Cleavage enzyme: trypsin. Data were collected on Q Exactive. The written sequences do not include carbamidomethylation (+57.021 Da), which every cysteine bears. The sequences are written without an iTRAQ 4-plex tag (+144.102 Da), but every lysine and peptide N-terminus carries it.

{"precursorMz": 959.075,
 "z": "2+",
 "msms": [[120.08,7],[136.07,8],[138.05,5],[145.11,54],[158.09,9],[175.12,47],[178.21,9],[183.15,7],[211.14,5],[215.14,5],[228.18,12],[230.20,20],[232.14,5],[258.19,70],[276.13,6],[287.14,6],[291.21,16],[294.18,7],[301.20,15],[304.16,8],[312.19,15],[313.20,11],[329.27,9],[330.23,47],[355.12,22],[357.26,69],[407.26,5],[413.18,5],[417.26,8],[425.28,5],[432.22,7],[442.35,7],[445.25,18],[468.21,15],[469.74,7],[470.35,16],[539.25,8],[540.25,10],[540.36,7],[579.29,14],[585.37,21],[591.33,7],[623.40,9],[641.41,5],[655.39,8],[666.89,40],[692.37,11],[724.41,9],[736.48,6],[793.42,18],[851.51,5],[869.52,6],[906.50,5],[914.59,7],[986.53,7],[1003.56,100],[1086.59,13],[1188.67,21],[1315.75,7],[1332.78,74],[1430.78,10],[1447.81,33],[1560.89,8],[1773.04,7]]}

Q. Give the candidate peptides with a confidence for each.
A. {"LVIN[Deamidated]GKPITIFQER": "99%"}

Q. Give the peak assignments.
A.
* 1003.56 = y8
* 1332.78 = y10
* 258.19 = b1
* 357.26 = b2
* 145.11 = intact tag
* 330.23 = int GK
* 175.12 = y1
* 666.89 = y10^2
* 1447.81 = y11
* 585.37 = b4
* 230.20 = a1
* 445.25 = int N[Deamidated]GK
* 793.42 = y6
* 470.35 = b3
* 312.19 = int PIT
* 579.29 = y4
* 692.37 = y5
* 1430.78 = y11-NH3
* 329.27 = a2
* 724.41 = y11^2
* 158.09 = y1-NH3
* 1560.89 = y12
* 304.16 = y2
* 442.35 = a3
* 183.15 = int PI-CO
* 540.36 = int GKPI
* 986.53 = y8-NH3
* 914.59 = b6
* 432.22 = y3
* 294.18 = int PIT-H2O
* 120.08 = imm. F
* 1315.75 = y10-NH3
* 276.13 = int FQ
* 287.14 = y2-NH3
* 211.14 = int PI
* 215.14 = int IT
* 425.28 = int PITI
* 906.50 = y7

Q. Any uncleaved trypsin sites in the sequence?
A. None present.